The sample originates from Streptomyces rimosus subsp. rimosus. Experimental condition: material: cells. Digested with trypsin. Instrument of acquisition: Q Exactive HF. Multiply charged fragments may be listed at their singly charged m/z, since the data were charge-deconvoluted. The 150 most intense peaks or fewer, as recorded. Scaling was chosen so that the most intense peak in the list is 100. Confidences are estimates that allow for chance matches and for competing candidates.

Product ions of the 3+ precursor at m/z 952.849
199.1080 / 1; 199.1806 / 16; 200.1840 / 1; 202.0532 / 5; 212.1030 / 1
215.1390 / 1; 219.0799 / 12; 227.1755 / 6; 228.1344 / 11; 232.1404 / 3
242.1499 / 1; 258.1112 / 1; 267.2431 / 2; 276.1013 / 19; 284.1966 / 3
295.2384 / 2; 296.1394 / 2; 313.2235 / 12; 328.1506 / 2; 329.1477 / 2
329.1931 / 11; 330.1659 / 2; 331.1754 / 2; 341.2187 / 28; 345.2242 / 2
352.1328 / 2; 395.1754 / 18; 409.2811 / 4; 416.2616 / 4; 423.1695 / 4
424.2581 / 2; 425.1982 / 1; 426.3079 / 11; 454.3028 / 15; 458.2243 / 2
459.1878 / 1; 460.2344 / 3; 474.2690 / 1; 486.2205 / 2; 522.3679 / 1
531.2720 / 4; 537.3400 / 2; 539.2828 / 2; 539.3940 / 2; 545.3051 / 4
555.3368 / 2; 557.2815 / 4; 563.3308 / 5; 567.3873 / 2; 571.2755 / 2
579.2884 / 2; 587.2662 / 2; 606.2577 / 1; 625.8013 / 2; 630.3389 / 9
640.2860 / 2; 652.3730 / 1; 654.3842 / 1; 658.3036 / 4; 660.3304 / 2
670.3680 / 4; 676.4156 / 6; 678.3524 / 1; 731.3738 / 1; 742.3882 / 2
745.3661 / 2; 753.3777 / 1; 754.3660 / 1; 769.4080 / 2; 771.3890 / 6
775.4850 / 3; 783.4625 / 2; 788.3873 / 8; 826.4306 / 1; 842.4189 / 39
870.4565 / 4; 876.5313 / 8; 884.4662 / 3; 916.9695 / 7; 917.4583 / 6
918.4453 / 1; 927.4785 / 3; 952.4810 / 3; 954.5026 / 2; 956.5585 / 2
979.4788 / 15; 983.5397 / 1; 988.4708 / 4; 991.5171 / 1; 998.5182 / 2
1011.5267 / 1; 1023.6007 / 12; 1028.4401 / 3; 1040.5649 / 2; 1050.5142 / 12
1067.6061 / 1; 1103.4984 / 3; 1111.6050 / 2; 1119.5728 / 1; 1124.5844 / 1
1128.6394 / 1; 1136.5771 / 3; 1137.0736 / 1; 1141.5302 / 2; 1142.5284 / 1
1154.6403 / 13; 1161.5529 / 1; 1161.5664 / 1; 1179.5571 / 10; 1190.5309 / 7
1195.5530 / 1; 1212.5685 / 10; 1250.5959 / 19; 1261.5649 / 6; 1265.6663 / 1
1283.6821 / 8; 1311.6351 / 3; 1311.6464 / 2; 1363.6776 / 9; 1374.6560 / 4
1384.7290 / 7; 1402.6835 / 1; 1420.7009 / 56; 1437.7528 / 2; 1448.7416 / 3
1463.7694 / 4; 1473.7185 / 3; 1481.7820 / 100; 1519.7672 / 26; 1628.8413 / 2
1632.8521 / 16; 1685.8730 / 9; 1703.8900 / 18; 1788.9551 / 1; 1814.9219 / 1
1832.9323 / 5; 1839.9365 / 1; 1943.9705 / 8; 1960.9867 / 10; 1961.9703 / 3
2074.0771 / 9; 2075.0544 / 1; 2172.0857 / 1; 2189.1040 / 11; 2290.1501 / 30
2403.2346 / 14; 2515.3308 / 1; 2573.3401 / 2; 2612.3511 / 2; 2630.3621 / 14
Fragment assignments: 232.1404 -> y2 | 329.1931 -> y3 | 460.2344 -> y4 | 531.2720 -> y5 | 630.3389 -> y6 | 745.3661 -> y7 | 842.4189 -> y8 | 979.4788 -> y9 | 1050.5142 -> y10 | 1179.5571 -> y11 | 1250.5959 -> y12 | 625.8013 -> y12²⁺ | 1363.6776 -> y13 | 1420.7009 -> y14 | 1519.7672 -> y15 | 1632.8521 -> y16 | 1703.8900 -> y17 | 1832.9323 -> y18 | 916.9695 -> y18²⁺ | 1960.9867 -> y19 | 2074.0771 -> y20 | 2189.1040 -> y21 | 2290.1501 -> y22 | 2403.2346 -> y23 | 2573.3401 -> y25 | 2630.3621 -> y26 | 227.1755 -> b2 | 284.1966 -> b3 | 341.2187 -> b4 | 454.3028 -> b5 | 567.3873 -> b6 | 783.4625 -> b8 | 1161.5529 -> y11-H2O | 1402.6835 -> y14-H2O | 1685.8730 -> y17-H2O | 1814.9219 -> y18-H2O | 1943.9705 -> y19-NH3 | 2172.0857 -> y21-NH3 | 1136.5771 -> y22-H2O²⁺ | 2612.3511 -> y26-H2O | 1154.6403 -> b23-H2O²⁺ | 199.1806 -> a2 | 313.2235 -> a4 | 426.3079 -> a5 | 539.3940 -> a6 | 215.1390 -> internal IT | 228.1344 -> internal IGG | 242.1499 -> internal LQ | 329.1477 -> internal QEA | 330.1659 -> internal ITD | 458.2243 -> internal TDLQ | 486.2205 -> internal DLQE | 200.1840 -> a2+i | 1137.0736 -> y22-H2O²⁺+i
Candidates:
1. IIGGLITDLQEALVGLAEAHPDVAMPGR | firm
Modifications: none
Matched intensity: 56%
Cleavages seen: 25 of 27
Protein: Argininosuccinate lyase (argH, A0ABY3ZA43)
Location: 134-161
Observed mass: 2855.525 Da
Stretches of unproven order: G27-R28